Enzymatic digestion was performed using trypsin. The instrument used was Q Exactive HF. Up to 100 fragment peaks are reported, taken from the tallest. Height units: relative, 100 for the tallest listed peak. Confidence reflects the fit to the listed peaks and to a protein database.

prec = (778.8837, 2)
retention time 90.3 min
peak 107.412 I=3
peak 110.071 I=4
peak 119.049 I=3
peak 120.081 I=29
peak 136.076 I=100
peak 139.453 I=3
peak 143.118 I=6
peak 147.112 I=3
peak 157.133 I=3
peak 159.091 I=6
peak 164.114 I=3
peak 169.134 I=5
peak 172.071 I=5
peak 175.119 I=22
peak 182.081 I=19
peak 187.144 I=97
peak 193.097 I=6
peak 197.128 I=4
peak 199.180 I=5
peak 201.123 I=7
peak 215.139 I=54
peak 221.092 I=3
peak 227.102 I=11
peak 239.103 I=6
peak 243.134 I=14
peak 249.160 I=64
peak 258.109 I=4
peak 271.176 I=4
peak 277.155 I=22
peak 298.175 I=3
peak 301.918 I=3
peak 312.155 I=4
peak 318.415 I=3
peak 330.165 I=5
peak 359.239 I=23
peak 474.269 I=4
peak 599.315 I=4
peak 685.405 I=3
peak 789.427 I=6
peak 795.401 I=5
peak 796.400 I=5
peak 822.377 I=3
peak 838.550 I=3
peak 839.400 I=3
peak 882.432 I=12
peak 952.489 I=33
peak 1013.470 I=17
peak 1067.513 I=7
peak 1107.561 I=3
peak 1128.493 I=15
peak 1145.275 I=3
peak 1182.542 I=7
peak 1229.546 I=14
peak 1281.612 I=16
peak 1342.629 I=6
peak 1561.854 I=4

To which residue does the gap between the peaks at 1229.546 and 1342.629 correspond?
Here the gap is 113.083, a match for leucine or isoleucine (L/I) with its residue mass of 113.084.

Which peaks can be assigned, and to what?
175.119 (y_1 +R), 359.239 (y_3 +AL), 474.269 (y_4 +D), 795.401 (y_7 +SYA), 882.432 (y_8 +S), 1013.470 (y_9 +M), 1128.493 (y_10 +D), 1229.546 (y_11 +T), 1342.629 (y_12 +L), 215.139 (b_2 +TI), 271.176 (y_2-NH3), 197.128 (b_2-H2O), 187.144 (a_2), 258.109 (internal ADA), 312.155 (internal LTD-H2O), 330.165 (internal LTD), 136.076 (immonium Y)

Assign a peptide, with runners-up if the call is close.
TILTDMSSYADALR (secure, 99%)

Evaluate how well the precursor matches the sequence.
Compared with the calculated m/z (778.8849), the error amounts to -1.5 ppm.

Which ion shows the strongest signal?
Ion immonium Y is the peak at m/z 136.076: the immonium ion of tyrosine.

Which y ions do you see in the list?
y1, y3, y4, y7, y8, y9, y10, y11 and y12.

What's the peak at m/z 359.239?
Identity of m/z 359.239: y_3 - the last 3 residues (ALR), charge 1+.